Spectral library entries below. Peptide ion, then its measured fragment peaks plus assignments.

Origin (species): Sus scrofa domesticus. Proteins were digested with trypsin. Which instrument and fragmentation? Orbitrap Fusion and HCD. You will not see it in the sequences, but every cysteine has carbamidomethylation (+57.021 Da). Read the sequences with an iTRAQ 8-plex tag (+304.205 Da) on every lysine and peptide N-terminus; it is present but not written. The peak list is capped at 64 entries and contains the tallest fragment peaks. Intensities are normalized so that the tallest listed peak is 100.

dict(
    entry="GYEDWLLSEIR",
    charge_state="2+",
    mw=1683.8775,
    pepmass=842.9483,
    masses=np.array([110.072, 133.090, 136.076, 139.087, 141.093, 143.102, 145.099, 145.110, 147.110, 149.117, 157.097, 158.080, 158.093, 159.092, 159.104, 160.089, 161.111, 163.111, 175.119, 183.149, 201.180, 203.184, 205.191, 211.144, 219.191, 221.194, 223.201, 249.135, 250.152, 253.079, 271.177, 288.204, 304.225, 305.207, 323.219, 362.229, 404.276, 418.293, 434.253, 451.314, 489.330, 497.303, 504.278, 525.295, 548.375, 631.355, 738.405, 742.394, 769.362, 790.425, 790.916, 813.436, 820.448, 916.529, 955.439, 1031.550, 1068.522, 1160.597, 1280.645, 1323.657, 1379.704, 1380.683, 1538.785, 1539.809]),
    heights=np.array([35.4, 19.5, 44.3, 25.9, 50.0, 43.9, 24.8, 18.4, 49.4, 21.5, 22.4, 16.8, 19.5, 42.2, 30.7, 22.5, 18.8, 26.9, 100.0, 25.5, 78.3, 95.0, 45.5, 15.4, 40.1, 54.8, 27.6, 14.4, 39.7, 39.3, 19.4, 71.6, 17.3, 56.8, 22.3, 46.6, 40.1, 51.4, 15.8, 72.5, 29.3, 14.7, 16.2, 17.0, 15.7, 32.9, 15.0, 28.6, 57.2, 18.1, 17.7, 35.1, 16.7, 86.4, 36.3, 21.7, 24.2, 16.0, 21.8, 15.3, 31.1, 99.8, 20.4, 15.0]),
    ion=["", "", "Y immonium", "", "", "", "", "", "", "", "", "", "y1-NH3", "W immonium", "", "", "", "", "y1", "", "", "", "", "", "", "", "", "", "", "", "y2-NH3", "y2", "", "", "", "b1", "", "", "", "", "", "a2", "y4", "b2", "", "", "", "", "b4", "", "", "", "", "y7", "b5", "y8", "b6", "y9", "", "y10", "b9-H2O", "", "", ""]
)
ID confidence: high, 99%

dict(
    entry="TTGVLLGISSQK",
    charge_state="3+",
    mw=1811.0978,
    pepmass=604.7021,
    masses=np.array([110.071, 129.102, 136.076, 139.087, 141.093, 143.101, 143.118, 145.100, 145.110, 147.110, 149.117, 153.107, 158.081, 159.091, 159.104, 161.111, 171.113, 175.120, 201.124, 201.181, 203.184, 205.191, 219.192, 221.194, 223.201, 253.079, 258.145, 273.661, 281.185, 284.198, 305.208, 332.200, 344.165, 388.237, 388.743, 404.276, 406.255, 418.291, 451.314, 489.335, 507.305, 517.363, 546.313, 561.362, 562.349, 563.339, 564.324, 579.377, 588.398, 614.375, 635.399, 659.438, 662.395, 663.394, 666.406, 717.416, 735.420, 748.481, 753.435, 758.492, 776.478, 889.563, 923.540, 946.583]),
    heights=np.array([4.3, 5.9, 7.9, 7.3, 10.9, 11.3, 12.4, 4.7, 5.1, 13.3, 6.4, 3.9, 8.8, 6.1, 5.7, 4.4, 6.6, 4.4, 5.0, 17.4, 21.2, 11.5, 15.0, 18.6, 11.1, 4.1, 9.3, 4.0, 7.0, 4.5, 16.9, 7.8, 4.2, 5.9, 8.7, 8.0, 10.6, 11.0, 59.8, 3.9, 4.9, 4.7, 7.4, 4.4, 16.1, 5.3, 49.0, 10.6, 5.8, 4.1, 24.3, 6.5, 6.5, 100.0, 22.2, 4.2, 6.1, 7.5, 34.2, 4.5, 76.5, 15.3, 12.4, 41.0]),
    ion=["", "", "", "", "", "", "LG-CO internal", "", "", "", "", "", "", "", "", "", "LG internal", "", "IS internal", "", "", "", "", "", "", "", "TGV internal", "", "", "LLG internal", "", "", "", "", "", "", "b1", "", "y1", "", "b2", "", "b3-H2O", "y2-H2O", "y2-NH3", "", "b3", "y2", "", "", "a4", "", "", "b4", "y3", "", "y4-H2O", "a5", "y4", "", "b5", "b6", "y6", "b7"]
)
ID confidence: high, 99%

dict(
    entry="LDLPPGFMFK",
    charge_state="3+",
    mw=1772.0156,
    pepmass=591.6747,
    masses=np.array([129.103, 139.087, 141.094, 143.102, 145.100, 145.110, 147.110, 149.117, 153.107, 155.082, 159.104, 173.464, 195.113, 201.180, 203.118, 203.184, 205.191, 206.100, 213.114, 215.121, 219.191, 221.195, 223.201, 233.132, 251.121, 252.135, 274.155, 279.117, 299.694, 302.150, 305.208, 323.706, 371.208, 372.219, 378.195, 380.201, 390.297, 399.203, 405.195, 418.292, 419.240, 419.306, 435.318, 450.312, 451.314, 515.787, 530.244, 532.324, 533.319, 564.313, 597.381, 598.382, 618.408, 645.403, 646.404, 729.423, 743.457, 823.415, 876.490, 897.531, 933.512, 1016.604, 1030.566, 1044.598]),
    heights=np.array([1.6, 2.6, 5.1, 4.9, 2.5, 1.8, 6.4, 2.9, 1.6, 5.6, 1.8, 1.3, 1.8, 7.8, 3.6, 10.9, 5.5, 1.5, 1.4, 1.3, 7.2, 9.3, 4.6, 1.2, 7.0, 10.3, 4.6, 1.4, 2.2, 6.3, 7.4, 1.6, 10.4, 2.5, 1.6, 1.4, 2.4, 3.8, 1.4, 14.4, 1.6, 1.9, 3.1, 1.7, 35.4, 3.0, 1.5, 7.1, 100.0, 6.7, 1.5, 29.3, 9.2, 3.3, 65.9, 9.3, 5.3, 1.5, 2.1, 11.8, 4.2, 2.6, 7.4, 4.2]),
    ion=["", "", "", "", "", "", "", "", "", "PG internal", "", "", "PP internal", "", "", "", "", "", "", "", "", "", "", "", "FM-CO internal", "PPG internal", "", "FM internal", "y2^2+", "PGF internal", "", "", "", "", "", "", "a1", "PPGF internal", "", "b1", "", "", "", "", "y1", "y6^2+", "PPGFM internal", "", "b2", "y7^2+", "", "y2", "a3", "", "b3", "y3", "b4", "", "y4", "b6", "y5", "a7", "y6", "b7"]
)
ID confidence: high, 99%

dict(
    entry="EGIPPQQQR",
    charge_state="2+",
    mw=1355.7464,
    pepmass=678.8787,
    masses=np.array([110.071, 139.087, 141.094, 143.102, 145.100, 147.110, 149.117, 150.078, 157.097, 158.080, 159.103, 163.097, 163.111, 173.471, 175.119, 183.076, 184.096, 186.086, 189.090, 201.180, 203.184, 205.190, 219.189, 221.194, 223.201, 229.101, 267.141, 305.206, 323.172, 354.175, 377.204, 406.257, 434.251, 451.230, 451.314, 485.321, 490.272, 491.272, 533.316, 548.365, 576.363, 579.288, 596.316, 597.302, 604.357, 639.321, 656.349, 693.368, 719.350, 735.412, 736.374, 753.401, 866.478, 873.501, 923.505, 1034.539, 1035.534, 1052.549, 1136.550, 1138.567, 1192.646, 1208.645, 1210.639, 1214.665]),
    heights=np.array([4.3, 10.2, 11.1, 14.8, 7.2, 12.7, 11.9, 4.5, 6.0, 6.0, 6.3, 8.0, 4.4, 4.5, 20.2, 8.2, 5.1, 5.1, 7.0, 20.7, 24.9, 22.1, 14.6, 14.4, 14.4, 37.7, 13.4, 12.8, 7.7, 4.8, 5.8, 4.7, 33.0, 8.8, 12.1, 11.0, 4.8, 63.9, 7.9, 25.1, 29.2, 8.8, 6.2, 6.5, 34.2, 5.5, 14.4, 13.3, 4.6, 4.3, 41.1, 100.0, 6.4, 11.0, 45.9, 7.8, 9.6, 57.9, 7.3, 6.3, 5.2, 4.4, 15.6, 8.3]),
    ion=["", "", "", "", "", "", "", "", "", "", "", "", "", "", "y1", "", "", "", "", "", "", "", "", "", "", "", "", "", "PPQ internal", "PQQ internal", "y6^2+", "a1", "b1", "PPQQ internal", "", "", "", "b2", "", "", "a3", "PPQQQ internal", "", "", "b3", "y5-NH3", "y5", "", "", "", "y6-NH3", "y6", "y7", "", "y8", "", "", "", "", "", "", "", "", ""]
)
ID confidence: fairly high, 95%

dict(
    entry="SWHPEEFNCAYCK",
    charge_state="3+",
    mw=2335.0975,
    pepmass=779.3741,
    masses=np.array([110.072, 133.043, 136.076, 139.087, 141.093, 143.102, 145.100, 145.110, 147.110, 149.117, 157.098, 159.104, 161.111, 199.108, 201.181, 203.184, 205.191, 219.192, 221.195, 222.103, 223.201, 227.103, 235.121, 275.081, 305.208, 344.196, 356.146, 358.193, 374.229, 391.157, 392.240, 393.164, 418.293, 451.314, 457.246, 471.241, 475.221, 503.215, 521.765, 532.315, 535.763, 550.325, 560.309, 578.320, 586.319, 595.298, 609.297, 611.345, 617.256, 666.317, 674.834, 687.384, 697.368, 700.829, 714.380, 715.379, 732.342, 746.331, 774.408, 845.446, 941.478, 1005.478, 1070.516, 1119.520]),
    heights=np.array([7.8, 13.9, 17.7, 11.8, 21.0, 15.4, 6.7, 6.9, 23.1, 11.8, 6.4, 10.6, 5.5, 21.7, 28.0, 42.1, 23.5, 21.0, 27.8, 9.3, 16.8, 38.9, 5.8, 6.2, 23.4, 40.3, 43.3, 26.0, 22.5, 6.4, 43.7, 5.8, 5.8, 46.9, 14.5, 33.4, 5.6, 12.9, 12.5, 8.0, 47.5, 27.4, 23.1, 43.3, 5.7, 9.2, 14.7, 49.4, 10.8, 22.6, 5.5, 59.1, 7.9, 15.6, 7.2, 100.0, 8.4, 7.9, 37.3, 21.9, 5.4, 11.0, 6.6, 7.3]),
    ion=["H immonium", "C(cam) immonium", "Y immonium", "", "", "", "", "", "", "", "", "", "", "PE-CO internal", "", "", "", "", "", "", "", "PE internal", "", "NC internal", "", "", "PEE internal", "b3^2+", "", "EFN internal", "b1", "", "", "y1", "", "b5^2+", "", "PEEF internal", "", "", "b6^2+", "a2", "b2-H2O", "b2", "", "", "b7^2+", "y2", "PEEFN internal", "b8^2+", "", "a3", "b3-H2O", "", "", "b3", "", "b9^2+", "y3", "y4", "b5", "y5", "b6", "y6"]
)
ID confidence: high, 99%

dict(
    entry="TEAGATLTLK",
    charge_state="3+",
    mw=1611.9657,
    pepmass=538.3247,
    masses=np.array([110.071, 136.076, 139.087, 141.094, 143.102, 145.099, 147.110, 149.117, 153.108, 157.097, 158.080, 159.104, 161.109, 163.110, 173.128, 175.119, 183.150, 184.109, 187.144, 198.088, 201.179, 203.184, 205.191, 212.103, 219.190, 221.195, 223.201, 273.661, 298.177, 301.060, 305.208, 331.229, 358.118, 376.238, 404.277, 418.292, 451.314, 452.324, 465.329, 467.309, 508.339, 535.298, 536.310, 549.310, 564.306, 564.397, 580.393, 606.335, 621.329, 661.452, 663.356, 665.449, 677.460, 692.364, 706.391, 734.391, 761.386, 764.489, 777.383, 779.397, 791.420, 817.430, 835.440, 1031.561]),
    heights=np.array([31.5, 9.9, 10.9, 15.7, 18.3, 12.1, 14.8, 8.7, 11.2, 11.7, 7.6, 11.3, 7.9, 8.7, 11.8, 13.9, 16.1, 10.0, 7.5, 6.6, 22.7, 23.4, 13.9, 22.6, 21.8, 17.4, 9.8, 8.1, 7.4, 7.0, 26.1, 10.4, 10.7, 8.2, 33.6, 11.8, 64.8, 8.2, 100.0, 26.8, 8.1, 18.8, 8.0, 6.5, 10.3, 62.2, 11.1, 14.7, 12.8, 22.8, 28.9, 36.8, 16.5, 12.4, 7.4, 28.0, 11.6, 7.1, 8.3, 9.3, 6.8, 22.1, 19.1, 6.9]),
    ion=["", "", "", "", "", "", "", "", "", "", "", "", "", "", "", "", "", "", "", "", "", "", "", "", "", "", "", "", "", "", "tag ion", "", "", "", "", "", "y1", "", "", "", "", "b2", "", "", "", "y2", "", "b3", "", "", "b4", "y3", "", "", "", "b5", "", "", "", "", "", "b6-H2O", "b6", "b8-H2O"]
)
ID confidence: high, 99%